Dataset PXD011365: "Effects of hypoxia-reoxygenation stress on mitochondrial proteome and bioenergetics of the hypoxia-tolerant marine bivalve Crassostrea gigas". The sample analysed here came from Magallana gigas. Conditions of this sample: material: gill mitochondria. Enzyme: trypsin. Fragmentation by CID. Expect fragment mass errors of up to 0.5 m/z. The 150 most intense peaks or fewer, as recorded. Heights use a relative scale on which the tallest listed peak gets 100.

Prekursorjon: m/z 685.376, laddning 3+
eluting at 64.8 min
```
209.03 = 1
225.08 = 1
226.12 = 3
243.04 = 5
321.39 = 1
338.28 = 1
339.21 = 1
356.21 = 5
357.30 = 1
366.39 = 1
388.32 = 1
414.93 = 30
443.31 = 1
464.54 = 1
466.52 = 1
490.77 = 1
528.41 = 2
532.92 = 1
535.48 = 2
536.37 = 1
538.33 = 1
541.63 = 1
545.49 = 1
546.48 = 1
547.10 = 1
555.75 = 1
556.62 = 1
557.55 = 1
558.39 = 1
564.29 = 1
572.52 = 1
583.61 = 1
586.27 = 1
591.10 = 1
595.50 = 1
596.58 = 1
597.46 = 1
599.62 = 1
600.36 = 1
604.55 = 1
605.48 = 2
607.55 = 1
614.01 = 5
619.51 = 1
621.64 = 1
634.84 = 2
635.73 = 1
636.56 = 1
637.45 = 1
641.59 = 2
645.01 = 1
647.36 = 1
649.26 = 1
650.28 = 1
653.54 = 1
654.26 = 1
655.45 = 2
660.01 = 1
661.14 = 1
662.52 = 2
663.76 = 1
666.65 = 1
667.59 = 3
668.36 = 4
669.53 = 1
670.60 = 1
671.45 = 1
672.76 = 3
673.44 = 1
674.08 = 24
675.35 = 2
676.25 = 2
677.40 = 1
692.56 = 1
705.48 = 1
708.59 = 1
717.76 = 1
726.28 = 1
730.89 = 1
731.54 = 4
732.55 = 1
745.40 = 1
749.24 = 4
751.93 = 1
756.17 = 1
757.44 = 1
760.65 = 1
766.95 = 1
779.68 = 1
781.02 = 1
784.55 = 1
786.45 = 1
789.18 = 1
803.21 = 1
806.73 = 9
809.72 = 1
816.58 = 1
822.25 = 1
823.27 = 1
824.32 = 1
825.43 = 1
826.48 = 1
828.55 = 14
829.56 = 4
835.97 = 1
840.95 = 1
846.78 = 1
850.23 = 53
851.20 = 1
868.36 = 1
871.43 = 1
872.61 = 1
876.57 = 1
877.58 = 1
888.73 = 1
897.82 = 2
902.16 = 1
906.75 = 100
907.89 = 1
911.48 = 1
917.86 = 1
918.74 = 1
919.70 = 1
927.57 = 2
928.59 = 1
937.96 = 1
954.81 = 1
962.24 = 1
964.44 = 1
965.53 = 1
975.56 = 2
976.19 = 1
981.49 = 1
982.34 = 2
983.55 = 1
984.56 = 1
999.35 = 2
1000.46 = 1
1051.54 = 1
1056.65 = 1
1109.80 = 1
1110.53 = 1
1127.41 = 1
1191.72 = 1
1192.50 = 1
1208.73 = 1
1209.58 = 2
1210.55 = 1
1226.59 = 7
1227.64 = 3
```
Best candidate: NQLSDLDNVKVPPVFAAAR (high)
Mods: none; Elemental formula: C91H148N26O28; Monoisotopic mass: 2053.0956 Da; Intensity explained: 67%
Identified fragments:
226.12,b2-NH3
243.04,b2
356.21,b3
357.30,b3 isotope
414.93,y8(2+)
614.01,b11(2+)
634.84,y12(2+)
731.54,y7
732.55,y7 isotope
749.24,y14(2+)
806.73,y15(2+)
828.55,y8
829.56,y8 isotope
850.23,y16(2+)
906.75,y17(2+)
1209.58,b11-NH3
1210.55,b11-NH3 isotope
1226.59,b11
1227.64,b11 isotope